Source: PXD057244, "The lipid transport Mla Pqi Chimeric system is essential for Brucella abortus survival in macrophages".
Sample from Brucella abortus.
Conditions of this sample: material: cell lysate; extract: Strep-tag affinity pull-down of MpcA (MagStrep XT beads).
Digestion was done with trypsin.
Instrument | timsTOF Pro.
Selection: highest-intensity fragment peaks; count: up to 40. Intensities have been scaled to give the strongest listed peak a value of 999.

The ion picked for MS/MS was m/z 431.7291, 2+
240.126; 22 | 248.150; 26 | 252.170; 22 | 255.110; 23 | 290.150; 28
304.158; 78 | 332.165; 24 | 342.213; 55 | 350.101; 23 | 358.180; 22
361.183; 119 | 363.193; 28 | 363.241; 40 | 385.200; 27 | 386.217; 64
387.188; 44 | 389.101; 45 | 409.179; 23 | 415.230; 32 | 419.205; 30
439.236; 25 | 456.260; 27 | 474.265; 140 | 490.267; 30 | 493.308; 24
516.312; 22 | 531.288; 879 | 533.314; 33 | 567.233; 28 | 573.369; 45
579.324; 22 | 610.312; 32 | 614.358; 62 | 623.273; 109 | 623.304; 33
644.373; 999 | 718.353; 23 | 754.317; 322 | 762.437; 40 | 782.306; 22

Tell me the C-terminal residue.
Arginine (R)

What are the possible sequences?
#1 SMLGLADR (confidence 99%)

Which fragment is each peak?
644.373 y6, 531.288 y5, 474.265 y4, 361.183 y3, 290.150 y2, 456.260 y4-H2O, 332.165 b3

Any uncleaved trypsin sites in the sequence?
Count: 0.

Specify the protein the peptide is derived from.
DNA polymerase III subunit gamma/tau (dnaX, Q57FY0), residues 250 to 257.

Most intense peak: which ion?
Peak m/z 644.373 -> y6: the last 6 residues (LGLADR), charge 1+.